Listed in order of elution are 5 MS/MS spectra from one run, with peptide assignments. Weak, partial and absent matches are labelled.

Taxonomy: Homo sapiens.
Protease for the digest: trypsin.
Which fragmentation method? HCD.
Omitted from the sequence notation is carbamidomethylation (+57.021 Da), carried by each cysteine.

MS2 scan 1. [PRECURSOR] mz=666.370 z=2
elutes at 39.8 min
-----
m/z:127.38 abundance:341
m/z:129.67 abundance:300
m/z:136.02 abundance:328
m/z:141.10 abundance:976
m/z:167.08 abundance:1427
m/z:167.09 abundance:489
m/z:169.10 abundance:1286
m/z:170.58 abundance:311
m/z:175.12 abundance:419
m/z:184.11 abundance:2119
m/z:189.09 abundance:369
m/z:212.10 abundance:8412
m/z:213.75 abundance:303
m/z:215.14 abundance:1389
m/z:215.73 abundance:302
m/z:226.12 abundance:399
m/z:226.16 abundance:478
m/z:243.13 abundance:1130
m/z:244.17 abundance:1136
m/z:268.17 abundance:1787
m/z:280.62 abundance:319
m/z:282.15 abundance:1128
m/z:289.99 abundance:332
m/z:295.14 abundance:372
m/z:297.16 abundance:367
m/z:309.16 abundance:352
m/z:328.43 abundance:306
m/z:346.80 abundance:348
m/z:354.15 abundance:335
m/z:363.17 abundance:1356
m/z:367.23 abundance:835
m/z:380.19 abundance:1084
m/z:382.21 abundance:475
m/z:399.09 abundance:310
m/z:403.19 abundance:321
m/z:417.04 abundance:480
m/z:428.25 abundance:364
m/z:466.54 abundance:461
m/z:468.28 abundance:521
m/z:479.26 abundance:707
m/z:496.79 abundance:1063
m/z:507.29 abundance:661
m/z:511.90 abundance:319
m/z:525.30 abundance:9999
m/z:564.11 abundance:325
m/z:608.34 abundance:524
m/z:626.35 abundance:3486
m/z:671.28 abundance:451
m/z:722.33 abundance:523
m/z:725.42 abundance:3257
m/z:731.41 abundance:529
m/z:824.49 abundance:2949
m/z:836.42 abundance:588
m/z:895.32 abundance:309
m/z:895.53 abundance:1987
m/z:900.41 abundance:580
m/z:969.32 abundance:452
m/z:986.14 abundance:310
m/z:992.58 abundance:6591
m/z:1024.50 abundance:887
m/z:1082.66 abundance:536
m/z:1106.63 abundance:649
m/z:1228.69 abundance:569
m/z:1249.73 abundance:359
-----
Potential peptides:
1) GAPNPAVVTPPSPK | 99%
Modified residues: none | Formula: C60H98N16O18 | Bond coverage: 9 of 13 | Protein's organism: Homo sapiens | Precursor neutral mass: 1330.725 Da
Assigned peaks: 525.30 = y5 | 212.10 = PN internal | 992.58 = y10 | 626.35 = y6 | 725.42 = y7 | 824.49 = y8 | 184.11 = PN-CO internal | 895.53 = y9 | 268.17 = PAV internal | 169.10 = AP internal | 244.17 = y2 | 282.15 = PPS internal | 380.19 = APNP internal | 496.79 = y10²⁺ | 141.10 = AP-CO internal | 367.23 = PAVV internal | 479.26 = PNPAV internal | 507.29 = y5-H2O | 1106.63 = y11 | 608.34 = y6-H2O | 468.28 = PAVVT internal | 226.16 = y2-H2O | 382.21 = NPAV internal | 226.12 = b3 | 428.25 = y4 | 309.16 = PNP internal

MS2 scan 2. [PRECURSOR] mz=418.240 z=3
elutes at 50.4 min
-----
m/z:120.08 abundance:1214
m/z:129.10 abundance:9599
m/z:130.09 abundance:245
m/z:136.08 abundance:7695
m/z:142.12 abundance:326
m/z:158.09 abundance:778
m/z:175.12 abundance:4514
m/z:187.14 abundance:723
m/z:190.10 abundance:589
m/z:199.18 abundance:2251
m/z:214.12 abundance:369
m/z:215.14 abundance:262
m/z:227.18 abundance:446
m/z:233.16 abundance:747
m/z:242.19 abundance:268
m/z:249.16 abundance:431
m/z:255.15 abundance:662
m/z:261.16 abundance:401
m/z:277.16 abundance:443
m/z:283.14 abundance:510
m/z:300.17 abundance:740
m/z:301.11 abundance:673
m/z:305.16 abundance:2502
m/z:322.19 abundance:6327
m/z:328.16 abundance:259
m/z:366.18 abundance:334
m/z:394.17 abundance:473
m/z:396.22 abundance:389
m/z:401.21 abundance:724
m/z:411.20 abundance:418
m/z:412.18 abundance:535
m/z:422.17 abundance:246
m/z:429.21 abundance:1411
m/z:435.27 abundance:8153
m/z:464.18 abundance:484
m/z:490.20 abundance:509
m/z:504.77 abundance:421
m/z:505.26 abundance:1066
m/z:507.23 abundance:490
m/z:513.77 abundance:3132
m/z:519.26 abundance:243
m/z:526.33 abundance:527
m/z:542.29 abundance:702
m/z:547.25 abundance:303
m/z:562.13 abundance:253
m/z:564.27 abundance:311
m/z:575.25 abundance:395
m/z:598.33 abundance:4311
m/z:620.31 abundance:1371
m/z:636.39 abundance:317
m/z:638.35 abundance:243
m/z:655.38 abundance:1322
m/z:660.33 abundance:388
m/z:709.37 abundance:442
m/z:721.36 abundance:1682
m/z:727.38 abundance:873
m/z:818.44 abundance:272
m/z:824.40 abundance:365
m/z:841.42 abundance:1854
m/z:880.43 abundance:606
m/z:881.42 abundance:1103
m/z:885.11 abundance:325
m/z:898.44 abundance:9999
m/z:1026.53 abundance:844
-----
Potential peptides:
1) IIKGNEYIFR | 50%
2) LLKGNEYIFR | 50%
I/L variants: identical fragment masses.
Precursor neutral mass: 1251.698 Da
Assigned peaks (first sequence): 898.44 = y7 | 435.27 = y3 | 136.08 = Imm-Y | 322.19 = y2 | 175.12 = y1 | 598.33 = y4 | 513.77 = y8²⁺ | 305.16 = y2-NH3 | 199.18 = a2 | 841.42 = y6 | 429.21 = KGNE internal | 655.38 = b6 | 120.08 = Imm-F | 881.42 = y7-NH3 | 505.26 = y8-NH3²⁺ | 727.38 = y5 | 1026.53 = y8 | 158.09 = y1-NH3 | 233.16 = IF-CO internal | 300.17 = KGN internal | 401.21 = b7-NH3²⁺ | 301.11 = GNE internal | 880.43 = y7-H2O | 526.33 = b5 | 464.18 = GNEY internal | 227.18 = b2 | 277.16 = YI internal | 709.37 = y5-H2O | 249.16 = YI-CO internal | 504.77 = y8-H2O²⁺ | 261.16 = IF internal | 818.44 = b7 | 242.19 = IK internal | 638.35 = b6-NH3

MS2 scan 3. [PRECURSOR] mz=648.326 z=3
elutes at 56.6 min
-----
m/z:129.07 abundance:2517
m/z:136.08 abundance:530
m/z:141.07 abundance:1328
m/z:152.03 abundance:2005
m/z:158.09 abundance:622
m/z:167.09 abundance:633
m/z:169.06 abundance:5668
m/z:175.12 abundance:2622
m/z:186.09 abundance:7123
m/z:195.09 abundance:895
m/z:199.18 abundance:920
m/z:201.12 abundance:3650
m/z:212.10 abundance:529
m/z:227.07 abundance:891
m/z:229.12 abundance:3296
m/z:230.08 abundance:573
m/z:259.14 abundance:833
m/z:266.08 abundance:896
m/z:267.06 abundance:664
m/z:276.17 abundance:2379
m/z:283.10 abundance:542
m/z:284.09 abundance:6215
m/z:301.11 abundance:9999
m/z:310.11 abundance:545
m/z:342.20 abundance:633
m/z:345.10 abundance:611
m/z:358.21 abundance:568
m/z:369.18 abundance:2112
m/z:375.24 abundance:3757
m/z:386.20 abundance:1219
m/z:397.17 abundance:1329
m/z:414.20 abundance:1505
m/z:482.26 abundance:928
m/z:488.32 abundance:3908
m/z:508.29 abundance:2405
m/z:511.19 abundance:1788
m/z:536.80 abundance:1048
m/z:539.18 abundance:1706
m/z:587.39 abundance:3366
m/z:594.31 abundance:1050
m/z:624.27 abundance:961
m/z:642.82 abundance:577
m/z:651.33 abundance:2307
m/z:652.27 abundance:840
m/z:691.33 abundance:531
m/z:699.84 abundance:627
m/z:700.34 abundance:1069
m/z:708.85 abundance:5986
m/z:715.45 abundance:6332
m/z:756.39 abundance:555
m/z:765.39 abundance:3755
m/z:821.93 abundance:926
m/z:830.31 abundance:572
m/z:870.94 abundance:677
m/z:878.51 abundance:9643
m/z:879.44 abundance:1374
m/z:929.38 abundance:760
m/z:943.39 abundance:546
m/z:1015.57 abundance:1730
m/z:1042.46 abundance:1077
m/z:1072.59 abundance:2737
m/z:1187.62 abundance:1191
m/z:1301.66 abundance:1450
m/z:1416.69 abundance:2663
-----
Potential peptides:
1) GQDLIDNN(deam)GHYQVIVTR | 99%
Modified residues: deamidation on N8 | Formula: C83H131N25O29 | Bond coverage: 15 of 16 | Protein's organism: Homo sapiens | Precursor neutral mass: 1941.956 Da
Assigned peaks: 301.11 = b3 | 878.51 = y7 | 186.09 = b2 | 715.45 = y6 | 284.09 = b3-NH3 | 708.85 = y12²⁺ | 169.06 = b2-NH3 | 488.32 = y4 | 375.24 = y3 | 765.39 = y13²⁺ | 201.12 = VT internal | 587.39 = y5 | 229.12 = DL internal | 1072.59 = y9 | 1416.69 = y12 | 175.12 = y1 | 508.29 = y8²⁺ | 276.17 = y2 | 651.33 = y11²⁺ | 1015.57 = y8 | 414.20 = b4 | 1301.66 = y11 | 879.44 = y15²⁺ | 397.17 = b4-NH3 | 386.20 = a4 | 1187.62 = y10 | 700.34 = y12-NH3²⁺ | 594.31 = y10²⁺ | 536.80 = y9²⁺ | 821.93 = y14²⁺ | 195.09 = GH internal | 259.14 = y2-NH3 | 870.94 = y15-NH3²⁺ | 167.09 = GH-CO internal | 342.20 = DLI internal | 699.84 = y12-H2O²⁺ | 158.09 = a2 | 345.10 = DNN(deam) internal | 642.82 = y11-NH3²⁺ | 230.08 = DN internal | 358.21 = y3-NH3 | 756.39 = y13-H2O²⁺ | 310.11 = N(deam)GH internal | 283.10 = b3-H2O | 136.08 = Imm-Y

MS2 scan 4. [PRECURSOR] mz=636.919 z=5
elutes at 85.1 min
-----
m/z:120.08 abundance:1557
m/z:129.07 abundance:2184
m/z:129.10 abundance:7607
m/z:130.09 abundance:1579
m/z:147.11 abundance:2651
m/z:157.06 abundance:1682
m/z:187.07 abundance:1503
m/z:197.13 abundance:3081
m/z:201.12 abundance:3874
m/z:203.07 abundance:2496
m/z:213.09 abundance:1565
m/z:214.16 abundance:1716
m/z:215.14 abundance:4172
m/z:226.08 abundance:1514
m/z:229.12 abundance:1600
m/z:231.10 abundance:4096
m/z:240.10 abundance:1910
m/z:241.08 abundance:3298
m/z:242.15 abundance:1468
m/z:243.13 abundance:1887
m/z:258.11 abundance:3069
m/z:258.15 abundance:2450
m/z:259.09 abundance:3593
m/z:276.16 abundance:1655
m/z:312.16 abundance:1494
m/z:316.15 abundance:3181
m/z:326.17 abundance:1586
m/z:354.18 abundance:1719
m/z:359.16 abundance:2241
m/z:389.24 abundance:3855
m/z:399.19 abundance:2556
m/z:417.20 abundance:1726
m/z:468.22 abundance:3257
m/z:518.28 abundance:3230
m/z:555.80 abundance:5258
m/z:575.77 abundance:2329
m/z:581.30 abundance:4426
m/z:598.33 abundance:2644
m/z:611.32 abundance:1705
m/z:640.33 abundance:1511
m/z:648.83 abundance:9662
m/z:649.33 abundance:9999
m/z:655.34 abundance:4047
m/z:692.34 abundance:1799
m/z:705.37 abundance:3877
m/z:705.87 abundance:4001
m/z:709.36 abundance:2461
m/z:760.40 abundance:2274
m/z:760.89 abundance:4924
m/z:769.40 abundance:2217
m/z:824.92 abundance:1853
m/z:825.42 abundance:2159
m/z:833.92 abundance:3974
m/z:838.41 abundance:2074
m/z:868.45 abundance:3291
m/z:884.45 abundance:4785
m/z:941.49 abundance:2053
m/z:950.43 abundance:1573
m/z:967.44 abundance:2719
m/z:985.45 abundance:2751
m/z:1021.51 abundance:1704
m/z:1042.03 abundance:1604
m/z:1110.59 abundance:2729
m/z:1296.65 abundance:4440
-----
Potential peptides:
1) ENKNLQEEISDLTEQLGEGGKNVHELEK | 99%
Modified residues: none | Formula: C133H218N38O52 | Bond coverage: 14 of 27 | Protein's organism: Homo sapiens | Precursor neutral mass: 3179.559 Da
Assigned peaks: 649.33 = y12²⁺ isotope | 648.83 = y12²⁺ | 129.10 = y1-H2O | 555.80 = y10²⁺ | 760.89 = y14-NH3²⁺ | 884.45 = y16²⁺ | 1296.65 = y12 | 581.30 = b5-H2O | 215.14 = LT internal | 231.10 = TE internal | 655.34 = y5 | 705.87 = y13²⁺ isotope | 833.92 = y15²⁺ | 705.37 = y13²⁺ | 201.12 = IS internal | 389.24 = y3 | 259.09 = EE internal | 241.08 = EE-H2O internal | 868.45 = y7 | 468.22 = b4-H2O | 518.28 = y4 | 316.15 = ISD internal | 197.13 = LT-H2O internal | 258.11 = QE internal | 985.45 = b8 | 1110.59 = y10 | 967.44 = b8-H2O | 147.11 = y1 | 203.07 = SD internal | 709.36 = b6-H2O | 258.15 = y2-H2O | 760.40 = y14-H2O²⁺ | 359.16 = TEQ internal | 769.40 = y14²⁺ | 825.42 = y15-NH3²⁺ | 838.41 = b7-H2O | 240.10 = QE-H2O internal | 243.13 = EI internal | 824.92 = y15-H2O²⁺ | 417.20 = SDLT internal | 354.18 = b3-H2O | 214.16 = LQ-CO internal | 611.32 = y11-H2O²⁺ | 276.16 = y2 | 1042.03 = y19²⁺ | 229.12 = DL internal | 130.09 = y1-NH3 | 213.09 = TE-H2O internal | 226.08 = b2-H2O | 640.33 = y12-NH3²⁺ | 187.07 = GE internal | 242.15 = LQ internal

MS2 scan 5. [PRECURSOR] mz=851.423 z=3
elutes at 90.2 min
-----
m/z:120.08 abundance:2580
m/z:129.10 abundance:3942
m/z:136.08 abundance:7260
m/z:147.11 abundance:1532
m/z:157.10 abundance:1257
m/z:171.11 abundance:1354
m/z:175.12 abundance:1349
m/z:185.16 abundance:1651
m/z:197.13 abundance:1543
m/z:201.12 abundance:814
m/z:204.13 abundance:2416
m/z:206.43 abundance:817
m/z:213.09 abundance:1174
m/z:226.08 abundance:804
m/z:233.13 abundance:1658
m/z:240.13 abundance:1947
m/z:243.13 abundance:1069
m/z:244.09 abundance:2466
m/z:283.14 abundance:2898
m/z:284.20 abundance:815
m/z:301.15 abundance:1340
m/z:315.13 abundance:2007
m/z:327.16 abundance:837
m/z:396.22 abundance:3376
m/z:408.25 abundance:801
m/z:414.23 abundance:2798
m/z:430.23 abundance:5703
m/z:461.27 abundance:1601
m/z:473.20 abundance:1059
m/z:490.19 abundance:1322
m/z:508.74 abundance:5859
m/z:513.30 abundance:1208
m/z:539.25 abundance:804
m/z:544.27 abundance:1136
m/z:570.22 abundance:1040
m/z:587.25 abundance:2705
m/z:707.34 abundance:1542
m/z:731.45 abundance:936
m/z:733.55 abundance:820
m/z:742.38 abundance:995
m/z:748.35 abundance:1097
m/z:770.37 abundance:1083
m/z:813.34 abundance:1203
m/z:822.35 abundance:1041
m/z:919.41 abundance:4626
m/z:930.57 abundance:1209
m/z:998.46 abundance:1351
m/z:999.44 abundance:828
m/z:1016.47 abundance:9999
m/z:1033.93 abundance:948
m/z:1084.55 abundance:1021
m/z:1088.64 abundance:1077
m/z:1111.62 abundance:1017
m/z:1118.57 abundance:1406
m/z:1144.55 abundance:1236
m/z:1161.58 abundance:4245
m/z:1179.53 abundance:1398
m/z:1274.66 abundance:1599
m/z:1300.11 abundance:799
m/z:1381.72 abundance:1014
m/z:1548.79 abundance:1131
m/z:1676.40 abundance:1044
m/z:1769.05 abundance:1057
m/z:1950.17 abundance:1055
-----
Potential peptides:
1) (carb)-LGSLVDEFKELVYPPDYNPEGK | 99%
Modified residues: carbamylation on the N-terminus | Formula: C117H174N26O38 | Bond coverage: 14 of 21 | Protein's organism: Homo sapiens | Precursor neutral mass: 2551.247 Da
Assigned peaks: 1016.47 = y9 | 136.08 = Imm-Y | 508.74 = y9²⁺ | 430.23 = y4 | 919.41 = y8 | 1161.58 = b10 | 129.10 = a1 | 396.22 = b4-H2O | 283.14 = b3-H2O | 414.23 = b4 | 587.25 = PPDYN internal | 120.08 = Imm-F | 204.13 = y2 | 1274.66 = b11 | 707.34 = y6 | 147.11 = y1 | 1179.53 = y10 | 998.46 = y9-H2O | 301.15 = b3 | 490.19 = PDYN internal | 157.10 = b1 | 1144.55 = b10-NH3 | 513.30 = b5 | 213.09 = PD internal | 544.27 = y5 | 243.13 = EL internal | 473.20 = YPPD internal | 999.44 = y9-NH3 | 201.12 = SL internal